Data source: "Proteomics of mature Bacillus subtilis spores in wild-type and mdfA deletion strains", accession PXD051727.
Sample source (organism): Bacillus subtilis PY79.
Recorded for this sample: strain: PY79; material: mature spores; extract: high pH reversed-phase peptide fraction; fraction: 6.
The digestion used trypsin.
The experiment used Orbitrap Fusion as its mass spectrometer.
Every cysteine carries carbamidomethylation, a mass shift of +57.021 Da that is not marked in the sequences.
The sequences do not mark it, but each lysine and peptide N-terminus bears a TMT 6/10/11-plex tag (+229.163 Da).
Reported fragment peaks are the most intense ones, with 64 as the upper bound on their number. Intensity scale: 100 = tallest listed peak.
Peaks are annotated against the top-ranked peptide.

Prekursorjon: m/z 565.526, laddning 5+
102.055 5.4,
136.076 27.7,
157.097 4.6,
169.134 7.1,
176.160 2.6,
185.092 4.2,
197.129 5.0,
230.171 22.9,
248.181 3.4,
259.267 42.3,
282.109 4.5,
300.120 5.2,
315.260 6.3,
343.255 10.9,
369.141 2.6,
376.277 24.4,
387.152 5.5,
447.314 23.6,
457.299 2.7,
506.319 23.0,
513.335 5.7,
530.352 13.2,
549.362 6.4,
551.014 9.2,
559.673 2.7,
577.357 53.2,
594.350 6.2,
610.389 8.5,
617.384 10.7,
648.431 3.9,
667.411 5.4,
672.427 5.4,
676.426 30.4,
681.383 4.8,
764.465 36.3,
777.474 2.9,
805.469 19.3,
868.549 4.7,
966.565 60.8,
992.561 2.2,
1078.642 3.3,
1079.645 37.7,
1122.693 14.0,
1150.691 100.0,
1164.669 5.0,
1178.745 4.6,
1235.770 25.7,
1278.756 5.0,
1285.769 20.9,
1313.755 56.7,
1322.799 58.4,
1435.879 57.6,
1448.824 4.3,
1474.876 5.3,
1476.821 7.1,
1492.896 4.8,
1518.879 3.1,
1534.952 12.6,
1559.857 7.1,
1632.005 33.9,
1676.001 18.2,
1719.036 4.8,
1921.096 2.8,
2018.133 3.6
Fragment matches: 376.277 y1 +K, 513.335 y2 +H, 610.389 y3 +P, 667.411 y4 +G, 764.465 y5 +P, 1178.745 y7 +GK, 1235.770 y8 +G, 1322.799 y9 +S, 1435.879 y10 +L, 1534.952 y11 +V, 1632.005 y12 +P, 1719.036 y13 +S, 1921.096 y15 +SD, 2018.133 y16 +P, 343.255 b1 +I, 506.319 b2 +Y, 577.357 b3 +A, 676.426 b4 +V, 805.469 b5 +E, 315.260 a1, 549.362 a3, 648.431 a4, 777.474 a5, 157.097 PS-CO internal, 169.134 PV-CO internal, 185.092 PS internal, 197.129 PV internal, 282.109 PSD-H2O internal, 300.120 PSD internal, 387.152 PSDS internal, 102.055 imm E, 136.076 imm Y, 230.171 cleaved tag
Putative IDs:
  IYAVEPSDSPVLSGGKPGPHK at M+1: 99%
Molecular formula: C120[13C]12H211N28[15N]3O36 | Matched intensity: 52% | Backbone bonds with an ion: 18 of 20 | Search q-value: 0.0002 | From protein: Cysteine synthase (cysK, P37887) | Protein's organism: Bacillus subtilis | Observed mass: 2822.594 Da (M+1 peak)